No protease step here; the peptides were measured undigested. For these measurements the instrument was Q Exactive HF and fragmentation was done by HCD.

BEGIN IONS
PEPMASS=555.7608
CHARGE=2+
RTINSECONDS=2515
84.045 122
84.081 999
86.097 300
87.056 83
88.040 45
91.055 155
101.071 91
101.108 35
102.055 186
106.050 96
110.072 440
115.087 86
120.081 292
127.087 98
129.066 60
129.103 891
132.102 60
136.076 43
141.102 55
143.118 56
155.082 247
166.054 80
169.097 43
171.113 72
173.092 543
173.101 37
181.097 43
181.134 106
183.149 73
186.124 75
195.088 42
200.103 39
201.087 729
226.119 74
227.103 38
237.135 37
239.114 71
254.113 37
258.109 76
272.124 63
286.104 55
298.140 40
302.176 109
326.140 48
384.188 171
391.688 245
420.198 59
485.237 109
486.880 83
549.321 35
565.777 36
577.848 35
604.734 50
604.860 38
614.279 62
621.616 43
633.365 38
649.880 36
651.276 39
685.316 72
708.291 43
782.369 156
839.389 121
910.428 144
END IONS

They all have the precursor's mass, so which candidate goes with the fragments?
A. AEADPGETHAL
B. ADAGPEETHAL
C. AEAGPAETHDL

C: AEAGPAETHDL. Matches among the b and y ions: 6 for A, 2 for B and 12 for C.

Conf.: 0.99
Explained peaks:
201.087: b2
173.092: a2
110.072: imm(H)
86.097: imm(L/I)
391.688: y7++
102.055: imm(E)
384.188: y3
782.369: y7
910.428: y9
84.045: imm(E-H2O)
839.389: y8
485.237: y4
258.109: EAG internal
226.119: AGP internal
685.316: y6
272.124: b3
614.279: y5
132.102: y1
420.198: y8++
88.040: imm(D)
298.140: PAE internal
651.276: PAETHD internal
254.113: b3-H2O